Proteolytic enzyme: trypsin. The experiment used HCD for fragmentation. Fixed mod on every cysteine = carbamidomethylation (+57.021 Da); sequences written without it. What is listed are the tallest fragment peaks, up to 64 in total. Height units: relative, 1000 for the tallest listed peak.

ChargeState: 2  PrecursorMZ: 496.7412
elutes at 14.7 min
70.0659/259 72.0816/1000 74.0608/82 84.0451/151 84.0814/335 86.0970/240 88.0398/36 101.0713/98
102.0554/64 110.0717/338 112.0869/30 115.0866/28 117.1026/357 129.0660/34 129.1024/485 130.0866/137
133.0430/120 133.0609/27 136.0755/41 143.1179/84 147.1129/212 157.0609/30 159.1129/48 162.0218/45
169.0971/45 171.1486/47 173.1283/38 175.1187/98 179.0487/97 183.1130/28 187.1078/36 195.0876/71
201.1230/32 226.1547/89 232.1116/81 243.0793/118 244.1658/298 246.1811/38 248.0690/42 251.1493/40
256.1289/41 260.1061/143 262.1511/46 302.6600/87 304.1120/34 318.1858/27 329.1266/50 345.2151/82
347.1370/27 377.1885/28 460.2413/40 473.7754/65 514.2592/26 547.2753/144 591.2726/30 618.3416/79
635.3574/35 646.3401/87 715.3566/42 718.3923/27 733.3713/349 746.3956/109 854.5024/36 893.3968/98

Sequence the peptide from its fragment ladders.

The precursor sits at m/z 496.7412 with charge 2+, so the neutral mass is 991.468 Da.

y series (read from the C-terminus; start 19.018, water plus a proton):
y1 147.1129: +128.0951 = K
y2 244.1658: +97.0529 = P
y3 345.2151: +101.0493 = T
y4 460.2413: +115.0262 = D
y5 547.2753: +87.0340 = S
y6 646.3401: +99.0648 = V
y7 733.3713: +87.0312 = S
y8 893.3968: +160.0255 = C(+57.02)
The gap from the last y ion to the whole peptide (MH+) is 99.08, which corresponds to V

b ladder, starting at 1.007 for a proton, read from the N-terminus:
b2 260.1061: +259.0988 = a gap that could be C(+57.02) + V, or M + Q
b3 347.1370: +87.0309 = S

The match is VCSVSDTPK (calculated mass 991.464 Da).

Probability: 0.99
Fragment annotation:
70.0659  imm. P
72.0816  imm. V
74.0608  imm. T
84.0814  imm. K-NH3
88.0398  imm. D
129.1024  y1-H2O
130.0866  y1-NH3
133.0430  imm. C(cam)
147.1129  y1
159.1129  int(SV-CO)
169.0971  int(SV-H2O)
187.1078  int(SV)
226.1547  y2-H2O
232.1116  a2
244.1658  y2
248.0690  int(CS)
260.1061  b2
304.1120  int(SDT)
329.1266  b3-H2O
345.2151  y3
347.1370  b3
460.2413  y4
547.2753  y5
646.3401  y6
715.3566  y7-H2O
733.3713  y7
893.3968  y8